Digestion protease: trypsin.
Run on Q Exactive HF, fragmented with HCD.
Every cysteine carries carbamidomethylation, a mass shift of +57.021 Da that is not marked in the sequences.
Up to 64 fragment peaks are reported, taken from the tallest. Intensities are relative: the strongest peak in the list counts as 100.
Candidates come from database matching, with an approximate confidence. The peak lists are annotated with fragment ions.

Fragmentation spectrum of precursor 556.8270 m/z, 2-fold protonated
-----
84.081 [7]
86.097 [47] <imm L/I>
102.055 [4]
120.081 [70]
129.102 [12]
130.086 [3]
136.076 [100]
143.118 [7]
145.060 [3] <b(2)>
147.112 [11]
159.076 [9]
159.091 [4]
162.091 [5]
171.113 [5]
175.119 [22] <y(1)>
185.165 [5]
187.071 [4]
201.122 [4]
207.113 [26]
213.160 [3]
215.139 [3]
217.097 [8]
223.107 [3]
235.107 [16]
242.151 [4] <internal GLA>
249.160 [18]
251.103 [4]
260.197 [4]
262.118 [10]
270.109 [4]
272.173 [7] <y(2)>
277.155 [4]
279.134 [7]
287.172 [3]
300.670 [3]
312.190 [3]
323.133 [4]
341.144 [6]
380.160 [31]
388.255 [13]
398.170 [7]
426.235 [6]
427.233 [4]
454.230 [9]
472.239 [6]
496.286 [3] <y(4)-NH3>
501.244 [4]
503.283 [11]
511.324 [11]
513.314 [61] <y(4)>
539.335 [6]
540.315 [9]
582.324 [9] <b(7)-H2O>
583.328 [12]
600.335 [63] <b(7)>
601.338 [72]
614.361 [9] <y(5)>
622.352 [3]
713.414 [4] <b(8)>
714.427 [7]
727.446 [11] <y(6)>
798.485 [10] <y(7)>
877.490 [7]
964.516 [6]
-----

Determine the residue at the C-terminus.
R, that is, arginine.

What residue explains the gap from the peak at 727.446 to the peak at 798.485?
It works out to 71.039, which fits alanine (A) (residue mass 71.037).

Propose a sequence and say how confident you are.
GSGLALTLQPR
Reliability: 0.99

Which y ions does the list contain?
y1, y2, y4, y5, y6 and y7.

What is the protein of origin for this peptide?
Muellerian-inhibiting factor (AMH, P03971), residues 209 to 219.

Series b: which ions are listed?
b2, b7 and b8.